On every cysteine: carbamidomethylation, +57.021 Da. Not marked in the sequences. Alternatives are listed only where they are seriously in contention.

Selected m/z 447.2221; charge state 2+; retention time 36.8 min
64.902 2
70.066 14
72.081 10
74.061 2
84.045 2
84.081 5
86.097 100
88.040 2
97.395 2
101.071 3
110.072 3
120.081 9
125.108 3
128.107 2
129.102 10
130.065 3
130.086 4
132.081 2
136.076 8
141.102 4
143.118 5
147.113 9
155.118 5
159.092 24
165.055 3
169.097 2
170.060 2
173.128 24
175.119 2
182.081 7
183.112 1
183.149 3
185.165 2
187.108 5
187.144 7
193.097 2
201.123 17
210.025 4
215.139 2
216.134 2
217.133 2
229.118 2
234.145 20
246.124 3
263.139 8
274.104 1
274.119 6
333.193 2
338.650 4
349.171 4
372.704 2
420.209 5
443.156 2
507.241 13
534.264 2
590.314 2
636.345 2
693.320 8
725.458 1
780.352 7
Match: LSWSADSK (0.99)
PTMs: none; Bond coverage: 7 of 7; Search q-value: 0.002; Precursor neutral mass: 892.430 Da; Cleavage: one end was not made by the enzyme; Residues the ladder does not order: none
Fragment annotation: imm L/I at 86.097; a2 at 173.128; imm W at 159.092; y2 at 234.145; b2 at 201.123; y5 at 507.241; y1-H2O at 129.102; y1 at 147.113; y6 at 693.320; y7 at 780.352; internal SW at 274.119; imm K-NH3 at 84.081; y4 at 420.209; y6-NH3++ at 338.650; y1-NH3 at 130.086; y3 at 349.171; internal SW-CO at 246.124; y2-H2O at 216.134; imm D at 88.040; internal SAD at 274.104; b2-H2O at 183.112

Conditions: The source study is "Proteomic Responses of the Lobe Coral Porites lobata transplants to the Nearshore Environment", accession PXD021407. Sampled organism(s): Porites lobata. Sample details: material: coral fragment; extract: host S9 post-mitochondrial protein fraction, tryptic digest. The enzyme used for digestion was trypsin. Spectra were acquired by HCD fragmentation; the instrument was Q Exactive.